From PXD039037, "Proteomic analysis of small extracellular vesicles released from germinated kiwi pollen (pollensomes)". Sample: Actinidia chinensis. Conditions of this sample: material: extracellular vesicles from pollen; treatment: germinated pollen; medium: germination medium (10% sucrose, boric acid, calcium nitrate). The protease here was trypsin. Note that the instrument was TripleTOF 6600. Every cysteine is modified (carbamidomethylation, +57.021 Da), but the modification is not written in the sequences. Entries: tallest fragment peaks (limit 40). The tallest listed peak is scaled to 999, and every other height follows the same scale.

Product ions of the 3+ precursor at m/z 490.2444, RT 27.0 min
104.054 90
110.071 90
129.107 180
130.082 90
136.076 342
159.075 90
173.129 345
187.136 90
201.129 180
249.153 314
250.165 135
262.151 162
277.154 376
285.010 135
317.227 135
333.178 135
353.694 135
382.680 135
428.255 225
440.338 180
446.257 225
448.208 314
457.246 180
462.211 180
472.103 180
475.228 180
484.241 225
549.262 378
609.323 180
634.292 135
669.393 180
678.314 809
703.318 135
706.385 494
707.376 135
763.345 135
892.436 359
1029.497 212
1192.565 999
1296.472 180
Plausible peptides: {"LYYHADPYELGK": "almost certain, 99%"}
Mods: none; Theoretical neutral mass: 1467.7034 Da; Matched intensity: 51%; From protein: Phosphoinositide phosphatase (CEY00_Acc00359, A0A2R6S0F5); Measured neutral mass: 1467.711 Da
Peak labels:
110.071	imm H
136.076	imm Y
277.154	b2+
353.694	y6++
428.255	y4-H2O+
446.257	y4+
484.241	prec-H2O+++
609.323	y5+
678.314	y11++
706.385	y6+
763.345	b6+
892.436	y8+
1029.497	y9+
1192.565	y10+